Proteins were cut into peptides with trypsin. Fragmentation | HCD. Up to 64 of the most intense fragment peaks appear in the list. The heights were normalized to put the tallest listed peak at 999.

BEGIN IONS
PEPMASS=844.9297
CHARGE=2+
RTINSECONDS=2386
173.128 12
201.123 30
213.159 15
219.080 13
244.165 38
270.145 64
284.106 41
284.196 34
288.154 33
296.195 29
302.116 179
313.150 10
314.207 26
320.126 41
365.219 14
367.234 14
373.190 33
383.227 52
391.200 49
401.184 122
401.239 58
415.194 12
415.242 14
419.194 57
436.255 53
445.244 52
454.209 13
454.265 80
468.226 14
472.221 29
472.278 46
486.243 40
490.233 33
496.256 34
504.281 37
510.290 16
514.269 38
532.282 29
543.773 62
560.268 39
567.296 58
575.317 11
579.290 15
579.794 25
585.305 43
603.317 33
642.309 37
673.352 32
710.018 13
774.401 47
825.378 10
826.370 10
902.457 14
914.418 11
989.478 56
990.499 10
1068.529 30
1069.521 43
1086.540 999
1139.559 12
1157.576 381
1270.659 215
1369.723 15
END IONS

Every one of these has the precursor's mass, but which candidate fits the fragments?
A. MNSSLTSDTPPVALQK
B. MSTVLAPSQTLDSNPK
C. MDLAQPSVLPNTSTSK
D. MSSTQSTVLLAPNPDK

Result: B, MSTVLAPSQTLDSNPK. b and y ions matched: 0 for A, 18 for B, 0 for C and 1 for D.

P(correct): 0.99
Fragment matches:
173.13  int. TV-28
201.12  int. TV
213.16  int. VL
219.08  b2
244.17  y2
270.15  int. STV-18
284.20  int. VLA
288.15  int. STV
296.20  int. TVL-18
302.12  b3-18
313.15  int. PSQ
314.21  int. TVL
320.13  b3
391.20  a4
401.18  b4-18
401.24  int. STVL
419.19  b4
445.24  y4
486.24  y9-18^2
504.28  a5
514.27  b5-18
532.28  b5
543.77  y10^2
560.27  y5
575.32  a6
579.29  y11^2
585.31  b6-18
603.32  b6
642.31  int. PSQTLD
673.35  y6
774.40  y7
902.46  y8
989.48  y9
1068.53  y10-18
1069.52  y10-17
1086.54  y10
1139.56  y11-18
1157.58  y11
1270.66  y12
1369.72  y13